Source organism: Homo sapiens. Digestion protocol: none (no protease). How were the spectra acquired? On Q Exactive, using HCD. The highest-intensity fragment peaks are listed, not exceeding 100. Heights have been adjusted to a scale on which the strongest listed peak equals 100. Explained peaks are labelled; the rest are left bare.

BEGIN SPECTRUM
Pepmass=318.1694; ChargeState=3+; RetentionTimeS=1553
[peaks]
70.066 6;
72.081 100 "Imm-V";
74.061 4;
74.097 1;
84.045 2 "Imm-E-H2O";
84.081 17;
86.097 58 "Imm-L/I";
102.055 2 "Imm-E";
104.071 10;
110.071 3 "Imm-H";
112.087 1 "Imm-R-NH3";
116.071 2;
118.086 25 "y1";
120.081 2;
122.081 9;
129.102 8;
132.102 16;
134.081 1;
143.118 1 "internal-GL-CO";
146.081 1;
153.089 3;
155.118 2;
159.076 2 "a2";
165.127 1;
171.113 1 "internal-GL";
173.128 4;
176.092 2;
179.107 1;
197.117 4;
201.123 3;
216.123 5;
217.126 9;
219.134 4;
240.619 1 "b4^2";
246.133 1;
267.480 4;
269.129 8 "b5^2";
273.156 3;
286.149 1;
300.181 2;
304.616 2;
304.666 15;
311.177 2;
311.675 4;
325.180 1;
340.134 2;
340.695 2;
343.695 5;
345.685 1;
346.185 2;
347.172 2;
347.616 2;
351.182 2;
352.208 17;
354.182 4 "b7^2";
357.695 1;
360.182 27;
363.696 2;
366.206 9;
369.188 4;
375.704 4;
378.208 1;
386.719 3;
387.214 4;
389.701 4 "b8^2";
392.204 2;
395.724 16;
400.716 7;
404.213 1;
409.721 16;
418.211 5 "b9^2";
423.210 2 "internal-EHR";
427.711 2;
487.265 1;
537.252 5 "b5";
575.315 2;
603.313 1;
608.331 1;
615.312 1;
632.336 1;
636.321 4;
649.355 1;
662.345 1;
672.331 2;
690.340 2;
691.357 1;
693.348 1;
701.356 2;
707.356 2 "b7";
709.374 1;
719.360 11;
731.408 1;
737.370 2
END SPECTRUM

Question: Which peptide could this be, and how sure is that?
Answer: GEHRGLGAGV
Reliability: probable
Next best: none close